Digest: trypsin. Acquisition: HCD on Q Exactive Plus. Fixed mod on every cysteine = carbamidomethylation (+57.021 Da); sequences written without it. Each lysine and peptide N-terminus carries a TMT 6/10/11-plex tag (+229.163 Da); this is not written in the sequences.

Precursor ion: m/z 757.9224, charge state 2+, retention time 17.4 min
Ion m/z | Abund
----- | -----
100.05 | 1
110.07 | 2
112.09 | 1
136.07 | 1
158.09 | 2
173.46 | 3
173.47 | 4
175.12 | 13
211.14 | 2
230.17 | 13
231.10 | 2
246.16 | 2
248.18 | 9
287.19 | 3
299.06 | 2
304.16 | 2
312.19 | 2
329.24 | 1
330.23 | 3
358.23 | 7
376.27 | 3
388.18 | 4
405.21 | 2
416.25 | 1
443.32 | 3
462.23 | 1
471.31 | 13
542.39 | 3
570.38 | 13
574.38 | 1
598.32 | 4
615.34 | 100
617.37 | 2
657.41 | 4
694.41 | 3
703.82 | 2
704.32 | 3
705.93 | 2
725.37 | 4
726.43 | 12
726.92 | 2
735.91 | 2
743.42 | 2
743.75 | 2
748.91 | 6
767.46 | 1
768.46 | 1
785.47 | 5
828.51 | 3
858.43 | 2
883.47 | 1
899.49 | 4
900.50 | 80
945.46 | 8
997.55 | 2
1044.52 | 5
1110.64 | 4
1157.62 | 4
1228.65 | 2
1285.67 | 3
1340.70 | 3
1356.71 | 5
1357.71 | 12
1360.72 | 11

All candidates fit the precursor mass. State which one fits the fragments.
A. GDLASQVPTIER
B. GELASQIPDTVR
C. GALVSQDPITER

C, GALVSQDPITER. Matches among the b and y ions: 8 for A, 4 for B and 18 for C.

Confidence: very strong, 99%
Fragment ions: 615.34 (y5), 900.50 (b7), 570.38 (b4), 471.31 (b3), 230.17 (tag ion), 175.12 (y1), 945.46 (y8), 358.23 (b2), 748.91 (parent-H2O++), 785.47 (b6), 1044.52 (y9), 388.18 (y3-NH3), 1110.64 (b9), 1157.62 (y10), 657.41 (b5), 598.32 (y5-NH3), 443.32 (a3), 330.23 (a2), 542.39 (a4), 287.19 (b1), 1228.65 (y11), 997.55 (b8), 304.16 (y2), 231.10 (internal TE), 858.43 (y7), 211.14 (internal PI), 158.09 (y1-NH3), 312.19 (internal PIT), 405.21 (y3), 112.09 (imm(R-NH3)), 767.46 (b6-H2O), 883.47 (b7-NH3)